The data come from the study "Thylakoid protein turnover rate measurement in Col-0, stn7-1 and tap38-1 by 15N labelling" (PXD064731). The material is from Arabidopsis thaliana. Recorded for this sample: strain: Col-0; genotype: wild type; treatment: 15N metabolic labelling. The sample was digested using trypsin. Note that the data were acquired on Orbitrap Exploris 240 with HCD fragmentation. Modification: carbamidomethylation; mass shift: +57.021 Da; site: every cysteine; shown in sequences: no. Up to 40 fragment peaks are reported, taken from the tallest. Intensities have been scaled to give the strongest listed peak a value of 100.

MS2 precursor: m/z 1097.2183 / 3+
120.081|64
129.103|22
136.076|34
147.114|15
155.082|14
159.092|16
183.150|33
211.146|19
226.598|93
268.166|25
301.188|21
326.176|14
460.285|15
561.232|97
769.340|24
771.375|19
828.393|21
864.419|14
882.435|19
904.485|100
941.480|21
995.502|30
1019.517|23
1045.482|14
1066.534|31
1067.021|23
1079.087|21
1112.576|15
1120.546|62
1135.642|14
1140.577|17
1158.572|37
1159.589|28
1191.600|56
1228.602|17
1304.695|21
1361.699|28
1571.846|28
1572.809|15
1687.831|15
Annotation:
| m/z | ion |
|---|---|
| 147.114 | y1 |
| 460.285 | y4 |
| 904.485 | y8 |
| 1019.517 | y9 |
| 1120.546 | y10 |
| 1191.600 | y11 |
| 1304.695 | y12 |
| 1361.699 | y13 |
| 1571.846 | y15 |
| 1066.534 | y21++ |
| 155.082 | b2 |
| 268.166 | b3 |
| 769.340 | b8 |
| 882.435 | b9 |
| 995.502 | b10 |
| 1158.572 | b11 |
| 129.103 | y1-H2O |
| 864.419 | b9-H2O |
| 1140.577 | b11-H2O |
| 183.150 | int(PL-CO) |
| 211.146 | int(PL) |
| 561.232 | int(PGGSFD) |
| 120.081 | immonium F |
| 136.076 | immonium Y |
Assignment: GPLGEAEDLLYPGGSFDPLGLATDPEAFAELK
Confidence in the match: fairly high
Molecular formula: C150H225N33O50; Share of listed intensity explained: 69%; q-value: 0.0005; Peptide ends: one end was not made by the enzyme